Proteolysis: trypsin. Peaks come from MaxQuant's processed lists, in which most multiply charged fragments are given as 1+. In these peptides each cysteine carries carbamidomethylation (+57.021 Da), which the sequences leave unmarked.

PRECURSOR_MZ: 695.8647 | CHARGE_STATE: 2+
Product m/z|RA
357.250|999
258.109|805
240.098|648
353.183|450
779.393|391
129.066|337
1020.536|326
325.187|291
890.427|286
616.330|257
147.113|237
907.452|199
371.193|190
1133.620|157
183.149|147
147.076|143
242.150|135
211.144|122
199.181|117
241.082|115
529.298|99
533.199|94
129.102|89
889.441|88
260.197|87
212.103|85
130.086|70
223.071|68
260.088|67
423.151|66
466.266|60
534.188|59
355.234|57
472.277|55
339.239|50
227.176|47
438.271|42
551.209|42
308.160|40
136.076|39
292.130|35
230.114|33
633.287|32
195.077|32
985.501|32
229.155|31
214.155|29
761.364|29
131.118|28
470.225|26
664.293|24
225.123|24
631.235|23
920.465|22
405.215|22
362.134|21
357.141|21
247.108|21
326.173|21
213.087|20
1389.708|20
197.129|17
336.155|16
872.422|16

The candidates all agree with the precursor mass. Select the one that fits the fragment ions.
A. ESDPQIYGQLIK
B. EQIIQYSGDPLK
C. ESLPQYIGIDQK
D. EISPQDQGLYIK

B

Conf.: 99%
Peak identities:
129.102,y1-18
130.086,y1-17
136.076,Imm-Y
147.113,y1
183.149,internal-PL-28
199.181,internal-II-28
211.144,internal-PL
213.087,internal-DP
214.155,internal-QI-28
227.176,internal-II
230.114,a2
240.098,b2-18
241.082,b2-17
242.150,internal-QI
258.109,b2
260.088,internal-SGD
260.197,y2
292.130,internal-QY
326.173,internal-DPL
339.239,y3-18
353.183,b3-18
355.234,internal-QII
357.141,internal-SGDP
357.250,y3
371.193,b3
405.215,internal-IQY
423.151,internal-YSGD
466.266,b4-18
472.277,y4
529.298,y5
616.330,y6
779.393,y7
889.441,y8-18
890.427,y8-17
907.452,y8
1020.536,y9
1133.620,y10